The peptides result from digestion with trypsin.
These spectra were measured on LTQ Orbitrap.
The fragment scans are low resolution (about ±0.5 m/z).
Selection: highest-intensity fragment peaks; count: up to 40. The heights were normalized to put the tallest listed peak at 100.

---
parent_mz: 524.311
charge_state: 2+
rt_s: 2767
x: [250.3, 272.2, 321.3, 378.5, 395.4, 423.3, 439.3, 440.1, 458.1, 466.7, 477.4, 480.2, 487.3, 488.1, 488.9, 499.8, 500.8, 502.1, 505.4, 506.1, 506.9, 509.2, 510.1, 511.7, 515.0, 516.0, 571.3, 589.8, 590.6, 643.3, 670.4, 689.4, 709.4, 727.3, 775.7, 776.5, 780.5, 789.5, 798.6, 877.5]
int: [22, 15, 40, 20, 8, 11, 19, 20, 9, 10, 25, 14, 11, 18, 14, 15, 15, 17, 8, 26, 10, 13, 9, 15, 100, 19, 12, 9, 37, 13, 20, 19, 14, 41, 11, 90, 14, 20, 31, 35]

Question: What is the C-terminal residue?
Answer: It is lysine (K).

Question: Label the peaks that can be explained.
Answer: {"y2 +PK(+6.02)": 250.3, "y3 +A": 321.3, "y4 +G": 378.5, "y5 +V": 477.4, "y6 +L": 590.6, "y7 +V": 689.4, "y8 +S": 776.5, "b3 +DGV": 272.2, "b6 +SVL": 571.3, "b7 +V": 670.4, "b8 +G": 727.3, "b9 +A": 798.6, "b8-H2O": 709.4, "b9-H2O": 780.5, "b10-H2O": 877.5, "b5 or y10-H2O²⁺": 458.1, "parent-H2O²⁺": 515.0}

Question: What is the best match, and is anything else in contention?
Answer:
#1 DGVSVLVGAPK(+6.02), 99%

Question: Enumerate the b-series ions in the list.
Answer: b3, b6, b7, b8 and b9.

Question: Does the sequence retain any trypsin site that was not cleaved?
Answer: No missed cleavages.

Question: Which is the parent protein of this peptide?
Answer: Integrin alpha-5 (Itga5, P11688), residues 75 to 85.

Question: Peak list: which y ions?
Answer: y2, y3, y4, y5, y6, y7 and y8.